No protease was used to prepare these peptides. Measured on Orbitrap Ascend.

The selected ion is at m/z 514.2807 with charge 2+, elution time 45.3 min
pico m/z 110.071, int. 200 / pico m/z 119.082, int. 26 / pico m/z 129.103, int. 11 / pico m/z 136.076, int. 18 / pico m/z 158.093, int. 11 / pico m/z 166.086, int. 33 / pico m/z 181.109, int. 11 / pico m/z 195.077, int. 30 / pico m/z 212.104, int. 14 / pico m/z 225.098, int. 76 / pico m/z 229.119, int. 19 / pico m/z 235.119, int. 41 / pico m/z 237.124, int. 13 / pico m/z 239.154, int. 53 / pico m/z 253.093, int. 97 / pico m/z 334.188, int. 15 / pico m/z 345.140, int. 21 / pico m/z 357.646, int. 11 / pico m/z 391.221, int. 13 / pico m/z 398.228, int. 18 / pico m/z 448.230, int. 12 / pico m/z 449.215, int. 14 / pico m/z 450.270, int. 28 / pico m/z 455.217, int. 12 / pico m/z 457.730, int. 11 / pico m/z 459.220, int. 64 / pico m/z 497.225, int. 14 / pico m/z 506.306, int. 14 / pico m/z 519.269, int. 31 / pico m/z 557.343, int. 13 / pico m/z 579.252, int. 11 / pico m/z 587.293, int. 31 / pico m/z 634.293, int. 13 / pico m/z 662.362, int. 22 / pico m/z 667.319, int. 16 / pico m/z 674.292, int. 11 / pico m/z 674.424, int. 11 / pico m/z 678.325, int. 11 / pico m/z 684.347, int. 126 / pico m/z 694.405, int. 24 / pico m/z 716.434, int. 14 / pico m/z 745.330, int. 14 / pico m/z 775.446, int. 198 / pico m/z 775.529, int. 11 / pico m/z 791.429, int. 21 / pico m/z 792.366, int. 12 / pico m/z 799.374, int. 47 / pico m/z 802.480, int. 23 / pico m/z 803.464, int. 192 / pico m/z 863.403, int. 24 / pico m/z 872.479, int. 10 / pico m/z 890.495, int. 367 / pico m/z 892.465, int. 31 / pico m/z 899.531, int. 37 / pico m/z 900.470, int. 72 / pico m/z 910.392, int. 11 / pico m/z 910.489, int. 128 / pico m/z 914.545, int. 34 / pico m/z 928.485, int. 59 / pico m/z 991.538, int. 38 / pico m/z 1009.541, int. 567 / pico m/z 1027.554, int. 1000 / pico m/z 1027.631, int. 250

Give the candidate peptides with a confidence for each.
HSSIRSLEV, probability 0.99

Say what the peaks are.
H immonium: 110.071
b2: 225.098
y2-H2O: 229.119
b7²⁺: 391.221
y6: 716.434
y7: 803.464
y8-H2O: 872.479
y8: 890.495
b8-H2O: 892.465
b8: 910.489
prec: 1027.554
Apparently also in the isolation window: TQDPHVNAF [z=2] - y1 166.086, y2 237.124, b3 345.140, b5 579.252, y5 587.293, b6 678.325, y6 684.347, b7 792.366, y7 799.374, b8 863.403